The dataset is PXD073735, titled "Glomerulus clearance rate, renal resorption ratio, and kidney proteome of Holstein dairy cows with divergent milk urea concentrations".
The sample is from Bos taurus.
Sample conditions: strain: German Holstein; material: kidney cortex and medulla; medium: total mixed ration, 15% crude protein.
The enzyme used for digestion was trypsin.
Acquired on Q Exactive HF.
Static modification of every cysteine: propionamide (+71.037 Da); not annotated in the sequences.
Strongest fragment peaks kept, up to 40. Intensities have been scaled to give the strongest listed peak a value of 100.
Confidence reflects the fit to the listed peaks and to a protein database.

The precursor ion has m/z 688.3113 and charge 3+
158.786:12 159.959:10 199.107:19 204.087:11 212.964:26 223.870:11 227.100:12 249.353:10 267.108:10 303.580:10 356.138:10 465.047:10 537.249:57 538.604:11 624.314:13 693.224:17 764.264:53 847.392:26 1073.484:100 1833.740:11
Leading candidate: CCTGGEALLPEEQEQWK (confidence 0.90)
Elemental formula: C87H135N23O31S2
Theoretical neutral mass: 2061.9136 Da
Intensity explained: 64%
Backbone bonds with an ion: 4 of 16
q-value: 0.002
Source protein: Acyl-coenzyme A synthetase ACSM1, mitochondrial (ACSM1, Q9BEA2)
Species: Bos taurus
Residues the ladder does not order: C1-E6, P10-E11, E12-K17
Fragment ions:
m/z 847.392: y6
m/z 1073.484: y8
m/z 537.249: y8^2+
m/z 693.224: b6
m/z 764.264: b7
m/z 199.107: internal PE-CO
m/z 227.100: internal PE